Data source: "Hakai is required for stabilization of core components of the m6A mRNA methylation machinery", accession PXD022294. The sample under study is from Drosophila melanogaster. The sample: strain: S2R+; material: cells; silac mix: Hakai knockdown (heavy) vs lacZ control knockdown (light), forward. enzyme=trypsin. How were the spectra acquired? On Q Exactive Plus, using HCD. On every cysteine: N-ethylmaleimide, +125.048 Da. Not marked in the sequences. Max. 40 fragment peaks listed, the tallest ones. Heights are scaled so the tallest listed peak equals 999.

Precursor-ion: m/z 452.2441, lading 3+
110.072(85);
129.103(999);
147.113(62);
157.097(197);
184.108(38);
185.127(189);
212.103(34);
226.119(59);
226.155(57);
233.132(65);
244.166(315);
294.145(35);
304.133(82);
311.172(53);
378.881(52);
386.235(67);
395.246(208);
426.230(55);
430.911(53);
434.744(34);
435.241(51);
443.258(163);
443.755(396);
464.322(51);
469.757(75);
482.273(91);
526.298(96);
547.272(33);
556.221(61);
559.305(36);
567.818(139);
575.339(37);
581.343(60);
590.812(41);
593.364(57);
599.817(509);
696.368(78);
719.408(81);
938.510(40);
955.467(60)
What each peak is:
147.113,y1 +K
244.166,y2 +P
482.273,y4 +TH
581.343,y5 +V
696.368,y6 +D
938.510,y8 +NK
469.757,y8++
526.298,y9++ +I
599.817,y10++ +M[Oxidation]
157.097,b2 +GV
304.133,b3 +M[Oxidation]
226.155,y2-H2O
567.818,y10-CH4SO++
590.812,y10-H2O++
547.272,b10-H2O++
129.103,a2
430.911,precursor-CH4SO+++
110.072,imm H
Candidates: {"GVM[Oxidation]INKDVTHPK": 0.99}
Mods: oxidation on M3; Theoretical neutral mass: 1353.7075 Da; Precursor error: +2.2 ppm; Bonds covered: 8 of 11; From protein: T-complex protein 1 subunit gamma (CCT3, P48605); Precursor neutral mass: 1353.710 Da; Residues the ladder does not order: G1-V2, N5-K6, T9-H10